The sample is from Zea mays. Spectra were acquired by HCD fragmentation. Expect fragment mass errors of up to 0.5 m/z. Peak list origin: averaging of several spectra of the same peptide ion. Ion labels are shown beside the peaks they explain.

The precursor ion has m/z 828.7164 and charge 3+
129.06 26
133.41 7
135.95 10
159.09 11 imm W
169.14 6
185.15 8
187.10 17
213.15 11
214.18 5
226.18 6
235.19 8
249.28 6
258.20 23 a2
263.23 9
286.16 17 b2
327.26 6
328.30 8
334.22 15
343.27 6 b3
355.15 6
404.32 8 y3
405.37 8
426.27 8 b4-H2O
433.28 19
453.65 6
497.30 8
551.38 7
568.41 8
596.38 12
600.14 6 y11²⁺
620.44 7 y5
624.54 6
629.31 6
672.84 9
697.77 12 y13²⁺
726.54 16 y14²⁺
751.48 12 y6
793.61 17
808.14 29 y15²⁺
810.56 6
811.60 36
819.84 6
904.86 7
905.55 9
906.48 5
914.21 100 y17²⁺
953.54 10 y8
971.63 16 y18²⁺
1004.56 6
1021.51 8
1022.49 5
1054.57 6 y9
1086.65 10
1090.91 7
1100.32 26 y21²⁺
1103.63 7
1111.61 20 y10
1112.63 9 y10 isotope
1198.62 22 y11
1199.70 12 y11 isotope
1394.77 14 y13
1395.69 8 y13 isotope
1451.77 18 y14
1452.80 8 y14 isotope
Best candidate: VWGTVDPDYGPVSGTSDMSETRK
Conf.: secure
Next best: none close
Modifications: none; Chemical formula: C106H162N28O39S; Monoisotopic mass: 2483.1275 Da; Intensity explained: 53%; Stretches of unproven order: V1-W2, T4-V5, P7-D8, P11-V12, S16-D17, S19-E20, T21-K23